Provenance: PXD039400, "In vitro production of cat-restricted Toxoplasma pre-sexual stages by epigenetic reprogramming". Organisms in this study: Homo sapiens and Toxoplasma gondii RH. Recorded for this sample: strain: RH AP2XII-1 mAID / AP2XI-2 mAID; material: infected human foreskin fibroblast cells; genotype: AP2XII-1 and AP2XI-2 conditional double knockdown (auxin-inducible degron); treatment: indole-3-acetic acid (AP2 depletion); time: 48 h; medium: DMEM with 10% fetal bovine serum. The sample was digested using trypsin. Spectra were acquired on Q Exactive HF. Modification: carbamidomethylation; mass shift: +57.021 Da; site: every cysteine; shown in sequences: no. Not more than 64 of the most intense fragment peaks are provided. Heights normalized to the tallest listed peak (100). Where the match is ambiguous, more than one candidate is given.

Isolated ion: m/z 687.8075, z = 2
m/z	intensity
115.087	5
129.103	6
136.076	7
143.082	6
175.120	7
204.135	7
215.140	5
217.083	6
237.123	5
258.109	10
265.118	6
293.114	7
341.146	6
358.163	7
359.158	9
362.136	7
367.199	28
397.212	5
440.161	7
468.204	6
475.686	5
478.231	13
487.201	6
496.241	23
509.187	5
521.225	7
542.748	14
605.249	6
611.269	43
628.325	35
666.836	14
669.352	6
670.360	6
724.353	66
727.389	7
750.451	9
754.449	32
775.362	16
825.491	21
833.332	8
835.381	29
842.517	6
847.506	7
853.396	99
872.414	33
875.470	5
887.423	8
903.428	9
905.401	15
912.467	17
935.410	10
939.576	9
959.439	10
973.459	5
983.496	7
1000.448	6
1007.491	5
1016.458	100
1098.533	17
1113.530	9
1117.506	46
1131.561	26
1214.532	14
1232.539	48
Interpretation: AADTYELDEYGK - firm
Calculated monoisotopic mass: 1373.5987 Da
Bonds covered: 9 of 11
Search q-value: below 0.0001
Labelled peaks: {"y2 +GK": 204.135, "y3 +Y": 367.199, "y4 +E": 496.241, "y5 +D": 611.269, "y6 +L": 724.353, "y7 +E": 853.396, "y8 +Y": 1016.458, "y9 +T": 1117.506, "y10 +D": 1232.539, "b2 +AA": 143.082, "b3 +D": 258.109, "b4 +T": 359.158, "y1-H2O": 129.103, "y4-H2O": 478.231, "y7-H2O": 835.381, "y10-H2O": 1214.532, "b4-H2O": 341.146, "a2": 115.087, "internal DT": 217.083, "internal TY-CO": 237.123, "internal TY": 265.118, "internal YE": 293.114, "internal ELD": 358.163, "internal ELDE": 487.201, "internal DTYE": 509.187, "internal YELD": 521.225, "imm. Y": 136.076}